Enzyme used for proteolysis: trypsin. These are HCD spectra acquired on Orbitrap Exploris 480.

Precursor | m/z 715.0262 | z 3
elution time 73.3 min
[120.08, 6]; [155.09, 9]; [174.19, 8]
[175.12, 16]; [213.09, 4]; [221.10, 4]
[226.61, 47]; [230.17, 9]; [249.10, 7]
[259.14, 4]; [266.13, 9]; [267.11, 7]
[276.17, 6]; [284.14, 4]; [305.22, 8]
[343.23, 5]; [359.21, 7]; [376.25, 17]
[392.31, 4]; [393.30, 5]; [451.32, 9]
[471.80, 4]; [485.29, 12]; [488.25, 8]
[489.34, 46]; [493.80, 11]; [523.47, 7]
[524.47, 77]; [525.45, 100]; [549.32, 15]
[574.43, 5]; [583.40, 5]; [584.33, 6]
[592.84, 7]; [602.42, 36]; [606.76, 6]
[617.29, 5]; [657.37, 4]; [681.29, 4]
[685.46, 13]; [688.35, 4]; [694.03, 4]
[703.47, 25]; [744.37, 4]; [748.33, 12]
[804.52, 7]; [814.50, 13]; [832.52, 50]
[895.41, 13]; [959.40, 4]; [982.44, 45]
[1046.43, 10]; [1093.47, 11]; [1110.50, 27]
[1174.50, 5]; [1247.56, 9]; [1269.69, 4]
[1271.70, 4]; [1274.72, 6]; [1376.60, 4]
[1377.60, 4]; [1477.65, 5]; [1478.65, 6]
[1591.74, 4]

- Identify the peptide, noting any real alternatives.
  [TMTpro]-ALITEHQSFMEEM[Oxidation]TR
Est. probability: 85%
Other possibilities: [TMTpro]-ALITEHQSFM[Oxidation]EEMTR [10%]
The site of the modification is ambiguous.

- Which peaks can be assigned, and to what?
  immonium F at 120.08; y1 at 175.12; y2-NH3 at 259.14; y2 at 276.17; cleaved tag at 305.22; y3-CH4SO at 359.21; b1 at 376.25; b6(2+) at 485.29; y4-CH4SO at 488.25; b2 at 489.34; b7(2+) at 549.32; a3 at 574.43; b8(2+) at 592.84; b3 at 602.42; y5-CH4SO at 617.29; b9-H2O(2+) at 657.37; y5 at 681.29; b4-H2O at 685.46; b4 at 703.47; y6-CH4SO at 748.33; a5 at 804.52; b5-H2O at 814.50; b5 at 832.52; y7-CH4SO at 895.41; y7 at 959.40; y8-CH4SO at 982.44; y8 at 1046.43; y9-CH4SO at 1110.50; y9 at 1174.50; y10-CH4SO at 1247.56; y11-CH4SO at 1376.60; y11-CH4SO M+1 at 1377.60; y12-CH4SO at 1477.65; y12-CH4SO M+1 at 1478.65